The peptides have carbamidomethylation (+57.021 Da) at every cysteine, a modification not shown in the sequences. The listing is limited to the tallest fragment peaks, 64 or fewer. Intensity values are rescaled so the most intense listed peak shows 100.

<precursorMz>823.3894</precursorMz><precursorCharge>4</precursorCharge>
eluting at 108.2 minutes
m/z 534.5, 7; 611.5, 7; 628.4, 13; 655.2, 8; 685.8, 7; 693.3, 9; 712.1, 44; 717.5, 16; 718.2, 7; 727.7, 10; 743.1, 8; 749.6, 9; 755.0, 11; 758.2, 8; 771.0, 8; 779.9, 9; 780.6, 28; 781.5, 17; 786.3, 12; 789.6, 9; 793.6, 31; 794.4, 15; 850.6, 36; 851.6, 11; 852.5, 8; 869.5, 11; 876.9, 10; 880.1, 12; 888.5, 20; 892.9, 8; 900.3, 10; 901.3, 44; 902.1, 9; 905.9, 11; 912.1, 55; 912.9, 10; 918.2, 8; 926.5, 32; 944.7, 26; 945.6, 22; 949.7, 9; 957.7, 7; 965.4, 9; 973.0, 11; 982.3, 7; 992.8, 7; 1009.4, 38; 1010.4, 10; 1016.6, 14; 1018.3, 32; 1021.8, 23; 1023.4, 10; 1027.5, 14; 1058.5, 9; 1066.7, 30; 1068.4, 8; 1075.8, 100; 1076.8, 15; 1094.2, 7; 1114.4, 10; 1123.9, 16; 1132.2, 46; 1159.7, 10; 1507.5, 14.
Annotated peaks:
628.4	b6+
655.2	y11++
712.1	y12++
793.6	y13++
869.5	b9+
888.5	y7-H2O+ or y24+++
901.3	y15++
912.1	y25+++
1009.4	b11-H2O+ or y17-H2O++
1018.3	y17++
1027.5	b11+
1075.8	y18++
1132.2	y19++
Candidate peptides: {"LNTDIAGLASAIDM(+15.99)STN(+0.98)YNSDSLHFSNVFR": "50%", "LNTDIAGLASAIDM(+15.99)STNYN(+0.98)SDSLHFSNVFR": "20%", "LNTDIAGLASAIDM(+15.99)STNYNSDSLHFSNVFR picked at isotope +1": "10%", "LNTDIAGLASAIDM(+15.99)STNYNSDSLHFSN(+0.98)VFR": "10%"}
Protein match: Apolipoprotein B-100 (APOB, P04114)
Protein positions: 1868-1897
Neutral mass: 3289.528 Da

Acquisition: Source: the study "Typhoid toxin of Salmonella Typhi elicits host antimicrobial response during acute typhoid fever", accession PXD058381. The sample was prepared from Homo sapiens. Experimental condition: material: blood plasma, immunodepleted of 14 abundant proteins. Cleavage enzyme: trypsin. Acquisition details: instrument LTQ Orbitrap Elite, fragmentation CID. The fragment scans are low resolution (about ±0.5 m/z).